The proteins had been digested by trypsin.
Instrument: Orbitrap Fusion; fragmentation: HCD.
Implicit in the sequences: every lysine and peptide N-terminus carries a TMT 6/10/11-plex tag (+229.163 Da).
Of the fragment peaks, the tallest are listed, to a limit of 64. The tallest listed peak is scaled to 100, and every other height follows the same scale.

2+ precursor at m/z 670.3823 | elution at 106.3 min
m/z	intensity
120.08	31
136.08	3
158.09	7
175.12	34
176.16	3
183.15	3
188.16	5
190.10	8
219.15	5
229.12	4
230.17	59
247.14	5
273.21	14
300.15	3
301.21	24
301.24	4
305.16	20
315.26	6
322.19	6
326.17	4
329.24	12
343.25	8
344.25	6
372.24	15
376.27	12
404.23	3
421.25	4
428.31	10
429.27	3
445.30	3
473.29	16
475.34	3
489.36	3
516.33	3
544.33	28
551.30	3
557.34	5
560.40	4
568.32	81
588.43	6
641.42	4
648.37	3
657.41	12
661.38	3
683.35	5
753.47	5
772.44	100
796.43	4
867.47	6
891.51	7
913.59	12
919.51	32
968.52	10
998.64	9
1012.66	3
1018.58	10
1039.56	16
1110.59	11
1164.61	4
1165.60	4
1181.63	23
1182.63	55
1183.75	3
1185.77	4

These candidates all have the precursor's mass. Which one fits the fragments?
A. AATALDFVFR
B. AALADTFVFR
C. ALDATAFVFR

Answer: A
Tally of matched b and y ions: 17 for A, 11 for B and 9 for C.

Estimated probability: 0.99
Assigned peaks: 120.08 is immonium F | 158.09 is y1-NH3 | 175.12 is y1 | 219.15 is int(FV-CO) | 229.12 is int(LD) | 230.17 is whole tag | 247.14 is int(FV) | 273.21 is a1 | 300.15 is int(ALD) | 301.21 is b1 | 305.16 is y2-NH3 | 322.19 is y2 | 344.25 is a2 | 372.24 is b2 | 404.23 is y3-NH3 | 421.25 is y3 | 445.30 is a3 | 473.29 is b3 | 516.33 is a4 | 544.33 is b4 | 551.30 is y4-NH3 | 568.32 is y4 | 657.41 is b5 | 661.38 is p-H2O++ | 683.35 is y5 | 772.44 is b6 | 796.43 is y6 | 867.47 is y7 | 891.51 is a7 | 919.51 is b7 | 968.52 is y8 | 1018.58 is b8 | 1039.56 is y9